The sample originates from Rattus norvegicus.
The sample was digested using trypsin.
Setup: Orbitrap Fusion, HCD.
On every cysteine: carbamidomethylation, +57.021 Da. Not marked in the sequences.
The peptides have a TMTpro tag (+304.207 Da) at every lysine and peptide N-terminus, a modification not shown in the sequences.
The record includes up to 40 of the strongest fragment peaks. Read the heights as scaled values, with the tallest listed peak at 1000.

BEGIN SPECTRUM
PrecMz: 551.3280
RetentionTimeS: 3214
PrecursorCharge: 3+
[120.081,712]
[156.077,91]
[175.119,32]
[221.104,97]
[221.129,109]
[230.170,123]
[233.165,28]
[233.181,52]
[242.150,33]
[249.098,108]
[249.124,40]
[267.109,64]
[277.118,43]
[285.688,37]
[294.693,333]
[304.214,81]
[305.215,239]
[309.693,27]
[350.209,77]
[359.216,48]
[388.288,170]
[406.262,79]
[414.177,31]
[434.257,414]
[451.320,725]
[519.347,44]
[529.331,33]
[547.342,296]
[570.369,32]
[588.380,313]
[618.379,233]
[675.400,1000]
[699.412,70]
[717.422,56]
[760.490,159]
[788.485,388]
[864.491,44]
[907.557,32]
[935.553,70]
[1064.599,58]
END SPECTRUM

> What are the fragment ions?
451.320 y1; 588.380 y2; 294.693 y2++; 717.422 y3; 359.216 y3++; 864.491 y4; 434.257 b1; 547.342 b2; 618.379 b3; 675.400 b4; 788.485 b5; 935.553 b6; 1064.599 b7; 570.369 y2-H2O; 699.412 y3-H2O; 350.209 y3-H2O++; 529.331 b2-H2O; 406.262 a1; 519.347 a2; 760.490 a5; 907.557 a6; 242.150 int LAG; 249.098 int EH-H2O; 249.124 int FE-CO; 267.109 int EH; 277.118 int FE; 414.177 int FEH; 120.081 F immonium; 305.215 cleaved tag

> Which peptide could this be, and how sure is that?
ELAGLFEHK (confident)

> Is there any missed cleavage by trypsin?
No missed sites.